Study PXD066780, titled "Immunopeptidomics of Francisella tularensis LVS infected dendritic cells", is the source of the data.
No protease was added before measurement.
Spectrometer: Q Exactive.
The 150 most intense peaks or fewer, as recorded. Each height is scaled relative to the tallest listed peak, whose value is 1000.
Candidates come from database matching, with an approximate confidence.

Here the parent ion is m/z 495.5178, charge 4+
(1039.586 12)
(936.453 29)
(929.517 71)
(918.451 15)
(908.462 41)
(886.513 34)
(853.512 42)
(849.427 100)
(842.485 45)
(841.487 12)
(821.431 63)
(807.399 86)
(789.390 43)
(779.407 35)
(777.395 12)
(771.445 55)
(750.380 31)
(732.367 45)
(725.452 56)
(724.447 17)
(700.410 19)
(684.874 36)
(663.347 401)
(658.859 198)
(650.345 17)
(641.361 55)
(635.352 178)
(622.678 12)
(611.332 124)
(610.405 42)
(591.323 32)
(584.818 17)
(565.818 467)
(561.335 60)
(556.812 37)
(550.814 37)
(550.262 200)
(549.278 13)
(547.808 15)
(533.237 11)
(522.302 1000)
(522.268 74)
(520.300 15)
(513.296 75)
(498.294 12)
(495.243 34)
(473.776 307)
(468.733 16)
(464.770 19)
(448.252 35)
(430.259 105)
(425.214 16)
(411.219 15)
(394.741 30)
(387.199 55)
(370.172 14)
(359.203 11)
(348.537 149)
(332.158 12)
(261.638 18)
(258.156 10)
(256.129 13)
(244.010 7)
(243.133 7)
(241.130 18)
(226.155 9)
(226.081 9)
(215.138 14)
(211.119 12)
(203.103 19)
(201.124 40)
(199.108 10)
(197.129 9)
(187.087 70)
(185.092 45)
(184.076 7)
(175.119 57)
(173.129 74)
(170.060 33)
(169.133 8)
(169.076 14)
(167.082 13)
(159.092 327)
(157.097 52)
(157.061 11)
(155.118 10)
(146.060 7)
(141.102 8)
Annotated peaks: 175.12 [y_1 +R], 448.25 [y_4 +VSS], 561.34 [y_5 +L], 394.74 [y_7²⁺ +AR], 430.26 [y_8²⁺ +A], 473.78 [y_9²⁺ +S], 522.30 [y_10²⁺ +P], 348.54 [y_10³⁺], 565.82 [y_11²⁺ +S], 658.86 [y_12²⁺ +W], 258.16 [b_2 +TR], 387.20 [b_3 +E], 550.26 [b_4 +Y], 663.35 [b_5 +L], 849.43 [b_6 +W], 425.21 [b_6²⁺], 936.45 [b_7 +S], 468.73 [b_7²⁺], 332.16 [y_3-NH3], 700.41 [y_6-NH3], 771.45 [y_7-NH3], 842.49 [y_8-NH3], 929.52 [y_9-NH3], 464.77 [y_9-H2O²⁺], 513.30 [y_10-H2O²⁺], 556.81 [y_11-H2O²⁺], 650.35 [y_12-NH3²⁺], 241.13 [b_2-NH3], 370.17 [b_3-NH3], 533.24 [b_4-NH3], 918.45 [b_7-H2O], 359.20 [a_3], 522.27 [a_4], 635.35 [a_5], 821.43 [a_6], 908.46 [a_7], 157.10 [internal SP-CO], 167.08 [internal SP-H2O], 185.09 [internal SP], 256.13 [internal PSA], 159.09 [imm. W]
Call: TREYLWSPSAARLVSSR (99%)
Mods: none | Formula: C87H139N27O26 | Theoretical neutral mass: 1978.0385 Da | Explained intensity: 78% | Source protein: Neuropilin-2 (Nrp2, O35375) | Residues: 455-471 | Species: Mus musculus | Order not shown by the fragments: T1-R2, A11-R12, V14-S16